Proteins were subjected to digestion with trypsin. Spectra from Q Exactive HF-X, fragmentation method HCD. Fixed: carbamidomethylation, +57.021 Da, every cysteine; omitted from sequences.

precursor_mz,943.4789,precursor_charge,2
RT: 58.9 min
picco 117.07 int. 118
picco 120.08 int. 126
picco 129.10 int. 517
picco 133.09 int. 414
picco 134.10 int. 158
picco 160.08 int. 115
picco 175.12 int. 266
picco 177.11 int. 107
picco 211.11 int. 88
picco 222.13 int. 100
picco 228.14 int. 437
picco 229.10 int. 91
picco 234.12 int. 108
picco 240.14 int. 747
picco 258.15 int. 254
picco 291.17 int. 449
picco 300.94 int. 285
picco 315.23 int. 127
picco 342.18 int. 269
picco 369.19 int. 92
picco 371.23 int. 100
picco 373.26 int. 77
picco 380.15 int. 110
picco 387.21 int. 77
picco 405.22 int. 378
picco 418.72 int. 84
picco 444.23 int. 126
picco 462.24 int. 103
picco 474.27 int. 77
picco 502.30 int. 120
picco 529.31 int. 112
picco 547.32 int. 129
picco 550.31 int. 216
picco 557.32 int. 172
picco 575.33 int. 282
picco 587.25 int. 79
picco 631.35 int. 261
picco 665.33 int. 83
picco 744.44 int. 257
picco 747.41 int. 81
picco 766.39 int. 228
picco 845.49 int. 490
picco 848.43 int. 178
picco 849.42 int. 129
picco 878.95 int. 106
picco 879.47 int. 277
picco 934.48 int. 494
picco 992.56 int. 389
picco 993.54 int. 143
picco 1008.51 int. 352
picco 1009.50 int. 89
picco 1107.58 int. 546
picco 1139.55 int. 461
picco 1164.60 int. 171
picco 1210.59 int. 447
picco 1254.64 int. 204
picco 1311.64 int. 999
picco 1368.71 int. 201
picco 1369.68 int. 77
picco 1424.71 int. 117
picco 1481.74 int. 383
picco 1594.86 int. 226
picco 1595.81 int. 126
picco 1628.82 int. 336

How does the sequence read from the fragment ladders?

The precursor has m/z 943.4789 and charge 2+, which gives a neutral mass of 1884.943 Da.

Series: y; read from: C-terminus; start: water plus a proton (19.018):
y1 175.12: +156.10 = R
y(n) 550.31: +375.19 = a gap of unknown composition
y(n) 665.33: +115.02 = D
y(n) 766.39: +101.06 = T
y(n) 879.47: +113.08 = L/I
y(n) 1008.51: +129.04 = E
y(n) 1139.55: +131.04 = M
y(n) 1210.59: +71.04 = A
y(n) 1311.64: +101.05 = T
y(n) 1424.71: +113.07 = L/I
y(n) 1481.74: +57.03 = G
y(n) 1628.82: +147.08 = F
From the last y ion up to MH+: 257.13 = a gap that fits A + W, or E + K, or R + T (order open)

Reading from the N-terminal end, the b series starts at a proton (1.007):
b2 258.15: +257.14 = a gap that fits E + K, or R + T (order open)
b3 405.22: +147.07 = F
b4 462.24: +57.02 = G
b5 575.33: +113.09 = L/I
b7 747.41: +172.08 = a gap that fits A + T (order open)

Putting the steps together: {257.14}FGLTAMELTD{375.19}R. This is not a full sequence. L stands for leucine or isoleucine, which have the same mass.

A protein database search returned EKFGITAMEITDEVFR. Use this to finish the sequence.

257.14: EK, 257.138 by calculation
375.19: EVF, 375.179 by calculation
Total: 1884.929 Da calculated, 1884.943 Da from the precursor.

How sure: high, 90%
Fragment ions:
immonium F	120.08
y1	175.12
b2-H2O	240.14
b2	258.15
b3-H2O	387.21
b3	405.22
b4-H2O	444.23
b4	462.24
y4	550.31
b5-H2O	557.32
b5	575.33
y5	665.33
b7	747.41
y6	766.39
y15++	878.95
y7	879.47
prec-H2O++	934.48
y8	1008.51
y9	1139.55
y10	1210.59
y11	1311.64
y12	1424.71
y13	1481.74
y14	1628.82